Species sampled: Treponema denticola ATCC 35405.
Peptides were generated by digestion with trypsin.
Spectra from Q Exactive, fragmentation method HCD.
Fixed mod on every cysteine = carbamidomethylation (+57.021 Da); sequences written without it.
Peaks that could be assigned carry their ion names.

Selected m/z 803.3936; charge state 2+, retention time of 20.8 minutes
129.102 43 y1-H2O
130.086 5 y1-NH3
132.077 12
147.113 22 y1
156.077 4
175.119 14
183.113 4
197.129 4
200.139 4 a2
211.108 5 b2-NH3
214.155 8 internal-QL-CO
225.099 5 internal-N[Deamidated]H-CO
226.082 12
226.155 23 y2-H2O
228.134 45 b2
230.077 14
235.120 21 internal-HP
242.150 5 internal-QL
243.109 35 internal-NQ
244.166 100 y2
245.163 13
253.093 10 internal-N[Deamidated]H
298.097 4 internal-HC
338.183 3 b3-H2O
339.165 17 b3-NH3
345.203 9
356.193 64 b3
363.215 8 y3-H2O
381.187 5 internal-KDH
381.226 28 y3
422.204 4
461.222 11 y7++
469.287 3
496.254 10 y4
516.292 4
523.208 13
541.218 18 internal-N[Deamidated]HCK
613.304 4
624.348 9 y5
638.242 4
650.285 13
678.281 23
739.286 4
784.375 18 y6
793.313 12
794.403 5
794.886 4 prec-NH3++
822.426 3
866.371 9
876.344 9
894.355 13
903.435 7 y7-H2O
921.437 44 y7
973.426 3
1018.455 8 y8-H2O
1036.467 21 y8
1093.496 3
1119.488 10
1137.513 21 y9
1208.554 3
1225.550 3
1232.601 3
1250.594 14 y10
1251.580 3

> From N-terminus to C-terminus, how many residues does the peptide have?
13 amino acid residues.

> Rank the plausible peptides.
{"INQLTN[Deamidated]HCKDHPK": 0.99}

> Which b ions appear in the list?
b2 and b3.

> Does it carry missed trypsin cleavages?
Cleavage did not occur after K9; the total is 1.